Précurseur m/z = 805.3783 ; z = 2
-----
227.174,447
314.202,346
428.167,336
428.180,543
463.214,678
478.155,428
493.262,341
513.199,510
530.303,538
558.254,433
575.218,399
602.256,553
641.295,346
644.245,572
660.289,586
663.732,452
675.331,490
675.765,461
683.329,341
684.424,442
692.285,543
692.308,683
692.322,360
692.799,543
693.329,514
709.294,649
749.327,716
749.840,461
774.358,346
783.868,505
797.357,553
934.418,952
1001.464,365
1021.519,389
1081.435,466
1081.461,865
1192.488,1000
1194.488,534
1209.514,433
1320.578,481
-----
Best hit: ILSSQM(ox)NQTQNSDK
Assignment confidence: near certain, 99%
Chemical formula: C63H108N20O27S; Precursor error: +0.4 ppm; Share of listed intensity explained: 32%; Bonds covered: 7 of 13; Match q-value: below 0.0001; Organism: Mus musculus; Order taken from the database: N7-Q8, T9-Q10, N11-K14
Peaks accounted for:
463.214	y4
692.322	y6
934.418	y8
1081.461	y9
1209.514	y10
692.285	y12++
227.174	b2
314.202	b3
1192.488	y10-NH3
660.289	y12-CH4SO++
1001.464	b9-H2O

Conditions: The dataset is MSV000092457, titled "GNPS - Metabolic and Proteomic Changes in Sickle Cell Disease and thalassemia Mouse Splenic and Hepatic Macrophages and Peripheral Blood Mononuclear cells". The sample under study is from Mus musculus. Conditions of this sample: material: spleen macrophages; health: beta-thalassemia; genotype: Hbbth3/+ (heterozygous beta1/beta2 globin deletion). Protease for the digest: trypsin. Instrument used: timsTOF Pro 2.